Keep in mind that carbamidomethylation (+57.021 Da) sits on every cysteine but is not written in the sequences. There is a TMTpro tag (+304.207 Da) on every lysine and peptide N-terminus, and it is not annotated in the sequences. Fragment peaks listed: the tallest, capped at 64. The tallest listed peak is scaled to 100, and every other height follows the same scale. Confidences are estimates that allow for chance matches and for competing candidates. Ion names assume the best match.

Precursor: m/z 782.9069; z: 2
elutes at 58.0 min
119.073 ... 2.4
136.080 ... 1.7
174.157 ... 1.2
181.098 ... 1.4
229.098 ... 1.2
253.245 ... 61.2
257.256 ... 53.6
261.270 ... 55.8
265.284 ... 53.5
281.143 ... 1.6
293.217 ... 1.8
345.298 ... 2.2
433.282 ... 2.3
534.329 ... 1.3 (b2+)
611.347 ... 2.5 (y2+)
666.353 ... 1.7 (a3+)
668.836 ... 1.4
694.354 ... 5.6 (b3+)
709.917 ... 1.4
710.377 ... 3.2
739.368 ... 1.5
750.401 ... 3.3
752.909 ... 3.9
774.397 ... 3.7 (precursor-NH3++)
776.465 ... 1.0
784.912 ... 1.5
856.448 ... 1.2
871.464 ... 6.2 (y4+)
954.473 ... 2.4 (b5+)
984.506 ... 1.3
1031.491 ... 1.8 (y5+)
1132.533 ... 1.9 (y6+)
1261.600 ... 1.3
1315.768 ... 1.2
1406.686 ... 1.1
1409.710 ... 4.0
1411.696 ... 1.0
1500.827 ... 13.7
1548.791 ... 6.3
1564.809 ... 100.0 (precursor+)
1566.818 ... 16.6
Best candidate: QTCPYCK
P(correct): 0.90
Competing matches: none in contention
Precursor error: -2.7 ppm
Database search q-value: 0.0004
Measured neutral mass: 1563.799 Da

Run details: Sample source (organism): Cricetulus griseus. Experimental condition: run type: fraction series; strain: CHO-K1 GS; material: cells; extract: tryptic peptides, high pH reversed-phase fraction; fraction: fraction 3. Digestion enzyme: trypsin. Data were collected on timsTOF Pro.